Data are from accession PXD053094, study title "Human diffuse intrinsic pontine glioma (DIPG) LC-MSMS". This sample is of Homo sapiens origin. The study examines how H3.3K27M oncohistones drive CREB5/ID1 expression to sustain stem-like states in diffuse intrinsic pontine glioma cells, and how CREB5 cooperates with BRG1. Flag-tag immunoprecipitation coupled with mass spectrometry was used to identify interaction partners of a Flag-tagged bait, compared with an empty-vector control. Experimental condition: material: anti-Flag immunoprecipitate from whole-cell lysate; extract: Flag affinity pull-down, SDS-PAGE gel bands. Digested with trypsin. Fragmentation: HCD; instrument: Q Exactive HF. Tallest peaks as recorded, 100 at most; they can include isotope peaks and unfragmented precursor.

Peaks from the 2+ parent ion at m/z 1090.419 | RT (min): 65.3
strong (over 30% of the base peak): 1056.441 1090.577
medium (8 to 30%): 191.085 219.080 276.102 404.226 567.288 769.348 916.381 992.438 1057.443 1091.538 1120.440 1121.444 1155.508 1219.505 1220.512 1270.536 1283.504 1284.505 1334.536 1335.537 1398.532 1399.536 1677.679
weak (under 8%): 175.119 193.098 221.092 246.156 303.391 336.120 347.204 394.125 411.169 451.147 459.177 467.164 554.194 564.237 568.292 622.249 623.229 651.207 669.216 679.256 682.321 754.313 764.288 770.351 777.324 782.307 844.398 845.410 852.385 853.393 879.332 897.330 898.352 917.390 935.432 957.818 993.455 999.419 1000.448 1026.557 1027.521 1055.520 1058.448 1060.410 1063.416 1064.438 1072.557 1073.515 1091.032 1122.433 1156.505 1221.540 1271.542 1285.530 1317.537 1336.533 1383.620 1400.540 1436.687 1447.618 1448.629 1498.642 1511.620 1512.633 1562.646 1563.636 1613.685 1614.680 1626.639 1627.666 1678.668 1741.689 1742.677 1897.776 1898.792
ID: SMGYDDLDYGM(+15.99)M(+15.99)SDYGTAR, high, 99%
Modified residues: oxidation on M11 and oxidation on M12 | Chemical formula: C89H130N22O36S3 | Monoisotopic mass: 2178.8180 Da | Cleavages seen: 17 of 18 | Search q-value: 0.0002 | Observed mass: 2178.823 Da
Peak annotations:
1056.441  y10-CH4SO+
1120.440  y10+
1219.505  y11-CH4SO+
1334.536  y12-CH4SO+
567.288  y5+
1398.532  y12+
1283.504  y11+
1335.537  y12-CH4SO+ isotope
276.102  b3+
1057.443  y10-CH4SO+ isotope
1220.512  y11-CH4SO+ isotope
1121.444  y10+ isotope
404.226  y4+
1399.536  y12+ isotope
1284.505  y11+ isotope
769.348  y7+
191.085  a2+
219.080  b2+
916.381  y8+
1677.679  y15-CH4SO+
175.119  y1+
651.207  b6-H2O+
1562.646  y14-CH4SO+
193.098  int(GY-CO)
451.147  int(GYDD)
1447.618  y13-CH4SO+
1678.668  y15-CH4SO+ isotope
852.385  y8-CH4SO+
1741.689  y15+
336.120  int(GYD)
246.156  y2+
682.321  y6+
1063.416  y9+
1448.629  y13-CH4SO+ isotope
221.092  int(GY)
1563.636  y14-CH4SO+ isotope
897.330  b8+
669.216  b6+
1336.533  y12-CH4SO+ 2nd isotope
568.292  y5+ isotope
999.419  y9-CH4SO+
554.194  b5+
1400.540  y12+ 2nd isotope
917.390  y8+ isotope
1511.620  y13+
347.204  y3+
1058.448  y10-CH4SO+ 2nd isotope
1626.639  y14+
770.351  y7+ isotope
394.125  int(YDD)
1512.633  y13+ isotope
764.288  b7-H2O+
754.313  a7+
879.332  b8-H2O+
1060.410  b9+
853.393  y8-CH4SO+ isotope
782.307  b7+